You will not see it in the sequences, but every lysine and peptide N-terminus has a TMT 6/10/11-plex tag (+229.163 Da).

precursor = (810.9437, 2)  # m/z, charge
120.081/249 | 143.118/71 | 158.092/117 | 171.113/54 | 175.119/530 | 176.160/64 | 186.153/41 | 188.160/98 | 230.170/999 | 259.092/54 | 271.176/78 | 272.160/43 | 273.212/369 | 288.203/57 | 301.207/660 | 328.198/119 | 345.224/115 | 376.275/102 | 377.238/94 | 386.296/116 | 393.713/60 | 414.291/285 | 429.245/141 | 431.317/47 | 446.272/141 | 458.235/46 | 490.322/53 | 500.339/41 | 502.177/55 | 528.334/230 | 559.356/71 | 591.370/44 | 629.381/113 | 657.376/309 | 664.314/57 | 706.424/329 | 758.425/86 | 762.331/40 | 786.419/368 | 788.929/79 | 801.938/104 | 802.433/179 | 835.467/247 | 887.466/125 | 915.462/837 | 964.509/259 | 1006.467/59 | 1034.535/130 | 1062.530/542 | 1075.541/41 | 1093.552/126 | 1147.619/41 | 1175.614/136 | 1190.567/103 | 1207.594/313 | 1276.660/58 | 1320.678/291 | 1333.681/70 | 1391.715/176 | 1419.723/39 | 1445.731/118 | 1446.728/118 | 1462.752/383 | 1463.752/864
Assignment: ALNEEEFITGIR
Confidence: 99%
Mods: only the fixed ones
Elemental formula: C69[13C]4H118N17[15N]O23
Matched intensity: 78%
Backbone bonds with an ion: 11 of 11
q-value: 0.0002
Residues the ladder does not order: none
Peak identities: 230.170 -> cleaved tag | 915.462 -> b6 | 301.207 -> b1 | 1062.530 -> b7 | 175.119 -> y1 | 273.212 -> a1 | 786.419 -> b5 | 706.424 -> y6 | 1207.594 -> y10 | 657.376 -> b4 | 1320.678 -> y11 | 414.291 -> b2 | 964.509 -> y8 | 120.081 -> imm F | 835.467 -> y7 | 528.334 -> b3 | 802.433 -> parent-NH3 2+ | 429.245 -> y4-NH3 | 446.272 -> y4 | 1175.614 -> b8 | 1034.535 -> a7 | 1093.552 -> y9 | 887.466 -> a6 | 328.198 -> y3-NH3 | 158.092 -> y1-NH3 | 386.296 -> a2 | 345.224 -> y3 | 629.381 -> a4 | 801.938 -> parent-H2O 2+ | 1190.567 -> y10-NH3 | 758.425 -> a5 | 271.176 -> y2-NH3 | 143.118 -> GI-CO internal | 559.356 -> y5 | 1333.681 -> b10 | 1276.660 -> b9 | 288.203 -> y2 | 502.177 -> NEEE internal | 171.113 -> GI internal | 259.092 -> EE internal | 272.160 -> ITG internal | 1075.541 -> y9-H2O | 500.339 -> a3 | 1147.619 -> a8

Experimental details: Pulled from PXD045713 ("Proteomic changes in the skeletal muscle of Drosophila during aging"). Origin (species): Drosophila melanogaster. Conditions of this sample: run type: fraction series; strain: w1118; material: thorax (skeletal muscle), male; mixed conditions: age 1 week and 8 weeks; fraction: 10. Digestion enzyme: trypsin. Instrument = Orbitrap Fusion; fragmentation = HCD.